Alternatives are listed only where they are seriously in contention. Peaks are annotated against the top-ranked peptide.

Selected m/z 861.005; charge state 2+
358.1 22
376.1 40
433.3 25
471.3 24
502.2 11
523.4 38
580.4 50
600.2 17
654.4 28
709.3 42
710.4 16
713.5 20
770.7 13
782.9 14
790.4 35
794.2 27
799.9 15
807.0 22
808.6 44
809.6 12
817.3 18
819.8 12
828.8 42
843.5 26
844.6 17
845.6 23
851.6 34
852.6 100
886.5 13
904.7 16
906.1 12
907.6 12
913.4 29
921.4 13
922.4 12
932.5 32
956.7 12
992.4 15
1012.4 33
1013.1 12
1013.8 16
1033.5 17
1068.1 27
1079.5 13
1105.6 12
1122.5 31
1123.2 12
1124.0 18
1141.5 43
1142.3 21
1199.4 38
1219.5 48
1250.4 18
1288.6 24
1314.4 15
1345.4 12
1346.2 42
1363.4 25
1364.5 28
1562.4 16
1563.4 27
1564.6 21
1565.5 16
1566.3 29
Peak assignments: 376.1 (y1) | 433.3 (y2) | 580.4 (y3) | 709.3 (y4) | 808.6 (y5) | 921.4 (y6) | 1122.5 (y8) | 1250.4 (y9) | 1363.4 (y10) | 358.1 (b1) | 471.3 (b2) | 713.5 (b4) | 913.4 (b6) | 1012.4 (b7) | 1141.5 (b8) | 1288.6 (b9) | 1105.6 (y8-NH3) | 851.6 (parent-H2O 2+) | 710.4 (y4 isotope) | 809.6 (y5 isotope) | 1142.3 (b8 isotope)
Assignment: (+229.16)-QLQNSLVEFGK(+229.16) - almost certain, 99%
Modified residues: a TMT 6/10/11-plex tag on the N-terminus and a TMT 6/10/11-plex tag on K11
Chemical formula: C72[13C]8H131N17[15N]2O22
Monoisotopic mass: 1719.9925 Da
Intensity explained: 37%
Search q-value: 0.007
Organism: Mus musculus
Order not fixed by the main ion series: none

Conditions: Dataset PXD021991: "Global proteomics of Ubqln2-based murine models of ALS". Species listed for the study: Homo sapiens and Mus musculus. Sample details: material: hippocampus; tmt channels: Ubqln2 knockout and wild type littermates mixed; method: TMT10-plex SPS-MS3, Orbitrap Fusion; fraction: 12. Proteins were cut into peptides with trypsin. Note that fragmentation was by CID. Expect fragment mass errors of up to 0.5 m/z.